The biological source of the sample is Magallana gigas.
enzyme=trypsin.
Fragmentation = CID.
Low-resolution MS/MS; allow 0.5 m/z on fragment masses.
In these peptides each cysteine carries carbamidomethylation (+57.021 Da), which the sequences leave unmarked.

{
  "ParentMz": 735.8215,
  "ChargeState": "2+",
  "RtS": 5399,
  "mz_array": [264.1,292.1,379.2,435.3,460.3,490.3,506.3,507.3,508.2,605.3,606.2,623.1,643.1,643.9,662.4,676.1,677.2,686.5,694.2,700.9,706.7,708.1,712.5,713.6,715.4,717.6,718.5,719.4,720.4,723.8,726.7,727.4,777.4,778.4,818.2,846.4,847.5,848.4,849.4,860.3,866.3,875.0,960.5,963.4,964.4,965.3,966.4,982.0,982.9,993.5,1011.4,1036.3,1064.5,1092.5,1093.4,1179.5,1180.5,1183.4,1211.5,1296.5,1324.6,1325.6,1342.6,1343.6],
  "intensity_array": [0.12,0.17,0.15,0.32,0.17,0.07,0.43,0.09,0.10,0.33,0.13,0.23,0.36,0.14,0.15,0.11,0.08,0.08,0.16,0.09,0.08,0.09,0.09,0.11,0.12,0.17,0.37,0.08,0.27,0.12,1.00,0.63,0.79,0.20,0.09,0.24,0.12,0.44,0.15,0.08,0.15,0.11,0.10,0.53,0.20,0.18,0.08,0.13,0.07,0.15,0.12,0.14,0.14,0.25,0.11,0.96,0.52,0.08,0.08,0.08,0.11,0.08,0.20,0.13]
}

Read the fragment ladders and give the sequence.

The uncharged mass of the precursor at m/z 735.8215 (2+) is 1469.628 Da.

y series | from C-terminus | start H2O + H+ (19.018):
y 435.3: +416.3 = an unread stretch
y 506.3: +71.0 = A
y 605.3: +99.0 = V
y 720.4: +115.1 = D
y 777.4: +57.0 = G
y 848.4: +71.0 = A
y 963.4: +115.0 = D
y 1092.5: +129.1 = E
y 1179.5: +87.0 = S
MH+ exceeds the last y ion by 291.1, corresponding to perhaps C(+57.02) + M, or K/Q + Y (order unknown)

b series, read from the N-terminus, beginning at a proton (1.007):
b2 292.1: +291.1 = perhaps C(+57.02) + M, or K/Q + Y (order unknown)
b4 508.2: +216.1 = perhaps D + T, or E + S (order unknown)
b5 623.1: +114.9 = D
b6 694.2: +71.1 = A
b8 866.3: +172.1 = perhaps A + T, or D + G (order unknown)
b10 1036.3: +170.0 = perhaps A + V, or G + L/I (order unknown)
b11 1183.4: +147.1 = F
b12 1296.5: +113.1 = L/I
From the final b ion to the whole peptide (MH+ minus water): 156.1 = R

Reading, N- to C-terminus: <291.1>SEDAGDVAFLR (unresolved stretches are given as masses). L is written for L/I.

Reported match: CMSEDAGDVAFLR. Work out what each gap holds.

291.1 Da is C[+57.0215]M, whose residues add up to 291.071.
The whole peptide comes to 1469.628 Da, against 1469.628 measured.

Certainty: near certain, 99%
Identified fragments: 726.7: precursor-18(2+), 1179.5: y(11), 777.4: y(7), 963.4: y(9), 1180.5: y(11) M+1, 848.4: y(8), 506.3: y(4), 605.3: y(5), 435.3: y(3), 720.4: y(6), 1092.5: y(10), 623.1: b(5), 964.4: y(9) M+1, 778.4: y(7) M+1, 292.1: b(2), 694.2: b(6), 866.3: b(8), 849.4: y(8) M+1, 1036.3: b(10), 606.2: y(5) M+1, 264.1: a(2), 676.1: b(6)-18, 1093.4: y(10) M+1, 508.2: b(4), 507.3: y(4) M+1, 1296.5: b(12), 1183.4: b(11), 490.3: b(4)-18